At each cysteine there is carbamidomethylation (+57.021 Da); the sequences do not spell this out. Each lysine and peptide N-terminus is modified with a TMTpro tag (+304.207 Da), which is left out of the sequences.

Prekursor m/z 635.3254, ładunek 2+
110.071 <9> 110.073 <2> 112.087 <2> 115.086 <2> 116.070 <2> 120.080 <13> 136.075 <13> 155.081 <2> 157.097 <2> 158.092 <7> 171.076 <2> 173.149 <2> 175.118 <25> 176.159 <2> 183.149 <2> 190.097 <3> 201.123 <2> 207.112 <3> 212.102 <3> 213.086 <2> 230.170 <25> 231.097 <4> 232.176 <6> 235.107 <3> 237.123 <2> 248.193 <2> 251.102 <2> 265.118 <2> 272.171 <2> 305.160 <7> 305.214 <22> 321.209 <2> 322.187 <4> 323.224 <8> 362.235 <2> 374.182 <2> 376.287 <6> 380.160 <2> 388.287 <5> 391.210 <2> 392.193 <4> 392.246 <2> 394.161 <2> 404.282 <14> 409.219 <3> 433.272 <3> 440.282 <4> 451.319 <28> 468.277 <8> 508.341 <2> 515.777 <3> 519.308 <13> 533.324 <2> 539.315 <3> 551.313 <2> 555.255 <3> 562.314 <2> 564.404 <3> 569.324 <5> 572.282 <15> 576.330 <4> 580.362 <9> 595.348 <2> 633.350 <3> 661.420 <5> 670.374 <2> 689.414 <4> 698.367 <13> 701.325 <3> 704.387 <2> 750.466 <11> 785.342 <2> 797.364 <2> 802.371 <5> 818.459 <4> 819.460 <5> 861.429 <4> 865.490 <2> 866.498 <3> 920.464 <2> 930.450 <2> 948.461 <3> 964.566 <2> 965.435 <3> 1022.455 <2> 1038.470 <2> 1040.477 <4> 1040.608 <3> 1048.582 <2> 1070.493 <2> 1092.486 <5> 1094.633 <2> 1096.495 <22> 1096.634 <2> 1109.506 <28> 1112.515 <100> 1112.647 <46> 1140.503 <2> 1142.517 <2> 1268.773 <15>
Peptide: YTEYSFR (0.99)
Chemical formula: C53[13C]7H85N11[15N]2O17 | Precursor mass error: +0.0 ppm | Explained intensity: 27% | Cleavages seen: 6 of 6 | Protein: Neogenin (Neo1, P97798) | Location: 633-639 | Taxon: Mus musculus | Stretches of unproven order: none
Fragment matches: 175.118 [y(1)] | 305.214 [whole tag] | 572.282 [y(4)] | 136.075 [imm. Y] | 120.080 [imm. F] | 698.367 [b(3)] | 468.277 [b(1)] | 158.092 [y(1)-NH3] | 305.160 [y(2)-NH3] | 569.324 [b(2)] | 802.371 [y(6)] | 392.193 [y(3)-NH3] | 861.429 [b(4)] | 322.187 [y(2)] | 440.282 [a(1)] | 409.219 [y(3)] | 555.255 [y(4)-NH3] | 948.461 [b(5)] | 701.325 [y(5)] | 112.087 [imm. R-NH3] | 670.374 [a(3)] | 391.210 [y(3)-H2O] | 930.450 [b(5)-H2O] | 551.313 [b(2)-H2O] | 394.161 [int TEY] | 920.464 [a(5)] | 785.342 [y(6)-NH3]

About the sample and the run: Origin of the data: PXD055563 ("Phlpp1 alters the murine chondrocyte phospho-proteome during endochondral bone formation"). Derived from Mus musculus. Sample details: material: chondrocytes; extract: total protein (unenriched); fraction: 02. enzyme=trypsin. Instrument for these spectra: Orbitrap Fusion Lumos.